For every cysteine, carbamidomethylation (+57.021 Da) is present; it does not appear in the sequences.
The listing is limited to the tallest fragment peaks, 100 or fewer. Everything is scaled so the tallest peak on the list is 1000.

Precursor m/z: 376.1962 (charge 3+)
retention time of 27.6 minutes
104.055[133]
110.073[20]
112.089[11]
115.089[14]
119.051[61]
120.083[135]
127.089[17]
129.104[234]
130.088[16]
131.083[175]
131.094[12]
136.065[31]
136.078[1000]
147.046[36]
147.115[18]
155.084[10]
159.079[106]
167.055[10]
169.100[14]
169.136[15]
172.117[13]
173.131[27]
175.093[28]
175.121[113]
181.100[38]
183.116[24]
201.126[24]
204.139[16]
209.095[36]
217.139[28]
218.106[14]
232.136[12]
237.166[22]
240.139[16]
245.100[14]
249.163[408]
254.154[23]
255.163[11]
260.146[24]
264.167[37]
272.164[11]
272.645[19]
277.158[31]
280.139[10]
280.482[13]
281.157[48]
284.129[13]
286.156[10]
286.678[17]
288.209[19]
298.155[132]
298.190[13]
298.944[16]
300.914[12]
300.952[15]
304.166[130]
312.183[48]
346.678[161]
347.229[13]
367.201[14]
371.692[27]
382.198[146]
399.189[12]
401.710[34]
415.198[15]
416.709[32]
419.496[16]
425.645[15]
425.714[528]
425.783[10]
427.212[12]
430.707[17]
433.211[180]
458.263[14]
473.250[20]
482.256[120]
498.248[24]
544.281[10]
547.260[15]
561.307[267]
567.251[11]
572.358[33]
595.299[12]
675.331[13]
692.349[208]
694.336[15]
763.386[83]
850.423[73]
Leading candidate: YISAMKEER 99%
PTMs: none
Chemical formula: C48H79N13O16S
Precursor mass error: +15.9 ppm
Explained intensity: 73%
Cleavages seen: 8 of 8
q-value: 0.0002
Observed mass: 1125.567 Da
Residues whose order the peaks leave open: none
Annotated peaks: 175.121 [y1], 304.166 [y2], 433.211 [y3], 561.307 [y4], 281.157 [y4^2], 692.349 [y5], 346.678 [y5^2], 763.386 [y6], 382.198 [y6^2], 850.423 [y7], 425.714 [y7^2], 482.256 [y8^2], 277.158 [b2], 286.156 [y2-H2O], 415.198 [y3-H2O], 544.281 [y4-NH3], 272.645 [y4-NH3^2], 416.709 [y7-H2O^2], 473.250 [y8-H2O^2], 249.163 [a2], 131.083 [int(SA-CO)], 159.079 [int(SA)], 173.131 [int(IS-CO)], 183.116 [int(IS-H2O)], 201.126 [int(IS)], 254.154 [int(ISA-H2O)], 260.146 [int(MK)], 272.164 [int(ISA)], 104.055 [imm(M)], 112.089 [imm(R-NH3)], 136.078 [imm(Y)]

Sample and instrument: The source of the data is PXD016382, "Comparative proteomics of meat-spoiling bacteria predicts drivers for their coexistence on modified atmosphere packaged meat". Sample conditions: material: bacterial cells; medium: meat simulation medium; time: exponential growth phase. Cleaved with trypsin. The mass spectrometer used was Q Exactive HF-X, with HCD as the fragmentation method.